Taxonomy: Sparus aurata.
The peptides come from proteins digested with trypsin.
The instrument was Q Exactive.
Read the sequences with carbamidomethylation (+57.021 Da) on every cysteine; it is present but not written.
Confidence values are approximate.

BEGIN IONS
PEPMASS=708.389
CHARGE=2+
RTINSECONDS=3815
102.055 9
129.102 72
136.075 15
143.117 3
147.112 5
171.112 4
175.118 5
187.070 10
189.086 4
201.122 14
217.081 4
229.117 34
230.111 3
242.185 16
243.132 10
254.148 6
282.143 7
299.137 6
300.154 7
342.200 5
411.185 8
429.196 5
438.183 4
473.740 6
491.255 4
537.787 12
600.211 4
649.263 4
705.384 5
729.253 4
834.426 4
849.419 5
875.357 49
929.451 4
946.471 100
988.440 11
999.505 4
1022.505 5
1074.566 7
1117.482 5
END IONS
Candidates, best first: {"DLLKPGTVNAMTR": "90%"}
Calculated monoisotopic mass: 1414.7602 Da
Source protein: Leukocyte elastase inhibitor (SERPINB1, A0A671VW89)
Observed mass: 1414.763 Da
Order not fixed by the main ion series: D1-L2, G6-T12
Identified fragments: 946.471 y9 | 229.117 b2 | 201.122 a2 | 537.787 y10++ | 1074.566 y10 | 473.740 y9++ | 342.200 b3 | 849.419 y8 | 175.118 y1 | 929.451 y9-NH3
Likely interfering peptide: EGLELPEDEEEK (2+, m/z 708.82): 147.112 y1 | 187.070 b2 | 300.154 b3 | 429.196 b4 | 649.263 y5 | 875.357 y7 | 988.440 y8 | 1117.482 y9